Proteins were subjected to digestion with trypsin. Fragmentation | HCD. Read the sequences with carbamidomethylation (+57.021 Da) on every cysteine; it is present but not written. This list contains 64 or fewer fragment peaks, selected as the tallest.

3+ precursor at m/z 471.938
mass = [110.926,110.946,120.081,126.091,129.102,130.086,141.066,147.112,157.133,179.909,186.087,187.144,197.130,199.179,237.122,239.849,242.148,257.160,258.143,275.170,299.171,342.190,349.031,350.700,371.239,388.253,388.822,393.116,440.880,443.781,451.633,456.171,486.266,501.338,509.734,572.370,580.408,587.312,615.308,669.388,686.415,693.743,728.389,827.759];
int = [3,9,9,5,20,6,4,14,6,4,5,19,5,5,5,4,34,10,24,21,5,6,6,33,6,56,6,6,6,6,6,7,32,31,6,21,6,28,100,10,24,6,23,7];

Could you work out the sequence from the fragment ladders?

With m/z 471.938 and charge 3+, the precursor has a neutral mass of 1412.792 Da.

y series from the C-terminal end, starting value H2O + H+ (19.018):
y1 147.112: +128.094 = K
y2 275.170: +128.058 = Q
y3 388.253: +113.083 = L/I
y4 501.338: +113.085 = L/I
y5 572.370: +71.032 = A
y6 686.415: +114.045 = N
MH+ exceeds the last y ion by 727.38, corresponding to a gap that this step does not resolve

b ions: N-terminus first, starting mass one proton (1.007):
b(n) 371.239: +370.232 = a gap that this step does not resolve
b(n) 486.266: +115.027 = D
b(n) 615.308: +129.042 = E
b(n) 728.389: +113.081 = L/I

Combined: [370.232 Da]DELNALLQK. These steps give only the mass of each gap. Each L may be isoleucine.

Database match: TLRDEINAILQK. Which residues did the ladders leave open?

Gap 370.232 -> TLR (370.233)
Total: 1412.799 Da calculated, 1412.792 Da from the precursor.

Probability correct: 99%
Peaks accounted for: b5 615.308; y3 388.253; internal LQ 242.148; b4 486.266; y4 501.338; a5 587.312; y6 686.415; y2-NH3 258.143; b6 728.389; y2 275.170; y5 572.370; y1-H2O 129.102; a2 187.144; y1 147.112; y2-H2O 257.160; y6-NH3 669.388; y1-NH3 130.086; b3 371.239; internal INA 299.171; b2-H2O 197.130; internal NA 186.087